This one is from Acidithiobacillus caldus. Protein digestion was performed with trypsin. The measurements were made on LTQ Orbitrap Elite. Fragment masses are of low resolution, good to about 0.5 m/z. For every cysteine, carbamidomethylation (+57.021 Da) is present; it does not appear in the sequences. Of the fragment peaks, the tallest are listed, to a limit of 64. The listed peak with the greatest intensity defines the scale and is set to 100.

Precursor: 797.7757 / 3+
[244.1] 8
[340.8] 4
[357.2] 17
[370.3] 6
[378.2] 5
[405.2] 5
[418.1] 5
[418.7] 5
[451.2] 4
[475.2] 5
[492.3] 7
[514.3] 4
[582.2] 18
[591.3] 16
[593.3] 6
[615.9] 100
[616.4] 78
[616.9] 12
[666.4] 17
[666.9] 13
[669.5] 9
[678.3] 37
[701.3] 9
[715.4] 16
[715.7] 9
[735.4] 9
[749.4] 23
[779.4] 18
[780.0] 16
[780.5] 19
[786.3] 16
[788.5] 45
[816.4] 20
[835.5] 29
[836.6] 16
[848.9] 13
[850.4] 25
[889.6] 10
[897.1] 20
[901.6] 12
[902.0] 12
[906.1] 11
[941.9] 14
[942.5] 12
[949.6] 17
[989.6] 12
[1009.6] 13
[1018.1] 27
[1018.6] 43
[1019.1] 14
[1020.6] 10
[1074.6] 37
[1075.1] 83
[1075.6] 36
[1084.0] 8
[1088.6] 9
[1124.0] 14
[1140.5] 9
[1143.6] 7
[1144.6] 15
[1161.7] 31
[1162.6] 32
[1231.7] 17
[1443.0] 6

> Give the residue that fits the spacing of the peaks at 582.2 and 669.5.
The spacing comes out at 87.3. That corresponds to serine (S), residue mass 87.0.

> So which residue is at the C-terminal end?
Lysine, symbol K.

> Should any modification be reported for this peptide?
Negative.

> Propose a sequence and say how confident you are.
VAIIGQSFPFTPIANPAYFIPK [almost certain, 99%]

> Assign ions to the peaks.
y2	244.1
y3	357.2
y7	835.5
y7^2+	418.1
y8	949.6
y8^2+	475.2
y9	1020.6
y11^2+	615.9
y12^2+	666.4
y14^2+	788.5
b6	582.2
b7	669.5
b8	816.4
b11	1161.7
b14	1443.0
b19^2+	1018.1
b20^2+	1074.6
b11-H2O	1143.6
b11-NH3	1144.6
b15^2+ or y14-H2O^2+	779.4
y7 13C	836.6

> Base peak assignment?
m/z 615.9 represents y11^2+, namely the last 11 residues (PIANPAYFIPK), charge 2+.

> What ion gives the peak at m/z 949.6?
Ion y8 is the peak at m/z 949.6: the last 8 residues (NPAYFIPK), charge 1+.